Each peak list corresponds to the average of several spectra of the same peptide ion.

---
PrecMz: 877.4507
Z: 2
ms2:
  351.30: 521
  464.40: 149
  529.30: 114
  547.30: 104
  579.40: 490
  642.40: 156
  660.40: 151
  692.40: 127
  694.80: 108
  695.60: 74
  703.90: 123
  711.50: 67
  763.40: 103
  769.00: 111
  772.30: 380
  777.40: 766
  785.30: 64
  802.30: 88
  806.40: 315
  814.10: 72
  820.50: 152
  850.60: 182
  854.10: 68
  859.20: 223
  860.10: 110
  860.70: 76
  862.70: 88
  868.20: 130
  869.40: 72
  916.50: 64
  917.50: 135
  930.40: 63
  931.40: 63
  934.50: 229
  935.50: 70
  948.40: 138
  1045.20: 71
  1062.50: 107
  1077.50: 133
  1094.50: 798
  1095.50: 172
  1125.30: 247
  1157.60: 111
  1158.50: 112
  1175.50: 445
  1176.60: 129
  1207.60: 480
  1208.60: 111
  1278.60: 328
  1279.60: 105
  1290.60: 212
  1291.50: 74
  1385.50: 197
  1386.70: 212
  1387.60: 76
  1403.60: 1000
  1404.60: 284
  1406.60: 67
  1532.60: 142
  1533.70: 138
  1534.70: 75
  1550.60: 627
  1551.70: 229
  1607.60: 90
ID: TVFQALC[Carbamidomethyl]QNIDIFGK
Confidence: near certain
Runners-up: none in contention
Mods: carbamidomethylation on C7
Monoisotopic mass: 1752.8869 Da
Matched intensity: 79%
Cleavages seen: 13 of 14
Peak annotations: y3 351.30, y4 464.40, b5-H2O 529.30, b5 547.30, y5 579.40, b6-H2O 642.40, b6 660.40, y6 692.40, y12²⁺ 703.90, y13²⁺ 777.40, b7-H2O 802.30, y7 806.40, b7 820.50, y8-H2O 916.50, y8-NH3 917.50, b8-H2O 930.40, y8 934.50, y8 M+1 935.50, b8 948.40, b9 1062.50, y9-NH3 1077.50, y9 1094.50, y9 M+1 1095.50, b10-H2O 1157.60, b10-NH3 1158.50, b10 1175.50, b10 M+1 1176.60, y10 1207.60, y10 M+1 1208.60, y11 1278.60, y11 M+1 1279.60, b11 1290.60, b11 M+1 1291.50, b12-NH3 1386.70, b12-NH3 M+1 1387.60, b12 1403.60, b12 M+1 1404.60, y12 1406.60, b13-H2O 1532.60, b13 1550.60, b13 M+1 1551.70, b14 1607.60

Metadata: Organism of origin: Schizosaccharomyces pombe. Peptide fragmentation: CID. Fragment m/z values are accurate only to about 0.5.